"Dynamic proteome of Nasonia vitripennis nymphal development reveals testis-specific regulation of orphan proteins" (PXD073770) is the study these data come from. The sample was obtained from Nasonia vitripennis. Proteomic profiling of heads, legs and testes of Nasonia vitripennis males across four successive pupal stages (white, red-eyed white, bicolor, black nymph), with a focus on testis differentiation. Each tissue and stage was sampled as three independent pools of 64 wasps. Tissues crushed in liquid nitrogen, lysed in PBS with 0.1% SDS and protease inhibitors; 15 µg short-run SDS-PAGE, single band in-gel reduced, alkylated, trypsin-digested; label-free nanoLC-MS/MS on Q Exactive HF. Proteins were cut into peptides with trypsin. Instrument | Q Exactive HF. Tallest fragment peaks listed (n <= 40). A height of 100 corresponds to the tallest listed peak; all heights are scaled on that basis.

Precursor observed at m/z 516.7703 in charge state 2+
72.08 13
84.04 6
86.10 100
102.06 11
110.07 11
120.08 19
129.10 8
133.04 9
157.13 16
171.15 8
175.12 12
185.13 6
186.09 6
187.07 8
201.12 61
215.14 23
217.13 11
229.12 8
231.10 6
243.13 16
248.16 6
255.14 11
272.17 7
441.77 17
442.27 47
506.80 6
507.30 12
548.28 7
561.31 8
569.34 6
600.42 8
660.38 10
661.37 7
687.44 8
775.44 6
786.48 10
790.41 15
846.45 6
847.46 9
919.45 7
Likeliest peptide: IEEITNWK (secure, 99%)
Theoretical neutral mass: 1031.5288 Da | Order taken from the database: T5-K8
Explained peaks: 84.04 is immonium E-H2O, 86.10 is immonium L/I, 102.06 is immonium E, 129.10 is y1-H2O, 215.14 is a2, 243.13 is b2, 548.28 is y4, 661.37 is y5, 790.41 is y6, 919.45 is y7